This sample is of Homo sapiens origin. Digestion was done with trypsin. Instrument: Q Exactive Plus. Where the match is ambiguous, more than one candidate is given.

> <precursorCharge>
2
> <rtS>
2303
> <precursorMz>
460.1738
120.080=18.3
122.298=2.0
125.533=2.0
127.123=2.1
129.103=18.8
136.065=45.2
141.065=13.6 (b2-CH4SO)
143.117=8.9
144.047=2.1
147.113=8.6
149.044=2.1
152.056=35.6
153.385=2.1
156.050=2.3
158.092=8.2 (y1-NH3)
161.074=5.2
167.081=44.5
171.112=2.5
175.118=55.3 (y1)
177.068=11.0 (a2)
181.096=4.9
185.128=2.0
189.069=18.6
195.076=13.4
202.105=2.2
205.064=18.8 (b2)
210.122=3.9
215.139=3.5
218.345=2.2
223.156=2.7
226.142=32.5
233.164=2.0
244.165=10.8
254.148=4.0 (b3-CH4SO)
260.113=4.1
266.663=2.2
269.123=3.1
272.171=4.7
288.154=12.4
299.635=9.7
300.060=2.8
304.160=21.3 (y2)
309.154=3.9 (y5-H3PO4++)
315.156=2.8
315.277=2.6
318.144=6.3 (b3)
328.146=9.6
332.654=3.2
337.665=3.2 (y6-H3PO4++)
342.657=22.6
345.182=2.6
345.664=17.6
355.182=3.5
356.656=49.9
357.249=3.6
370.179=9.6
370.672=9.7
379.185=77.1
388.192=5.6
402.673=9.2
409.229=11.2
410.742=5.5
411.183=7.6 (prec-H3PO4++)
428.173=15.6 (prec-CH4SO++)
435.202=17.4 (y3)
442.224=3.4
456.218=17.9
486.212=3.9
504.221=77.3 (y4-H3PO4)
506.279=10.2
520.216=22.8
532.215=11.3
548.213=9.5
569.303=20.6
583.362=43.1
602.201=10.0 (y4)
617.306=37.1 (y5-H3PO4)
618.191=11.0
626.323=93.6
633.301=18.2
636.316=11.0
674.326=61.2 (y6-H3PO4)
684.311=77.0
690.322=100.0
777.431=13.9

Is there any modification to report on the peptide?
Yes: oxidation on M1 and phosphorylation on S4.

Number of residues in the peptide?
A total of 7 residues.

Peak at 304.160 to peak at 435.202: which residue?
Taking the difference yields 131.042, in agreement with methionine (M), residue mass 131.040.

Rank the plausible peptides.
M[Oxidation]GLS[Phospho]MER
Certainty: 0.98
Alternatives: nothing close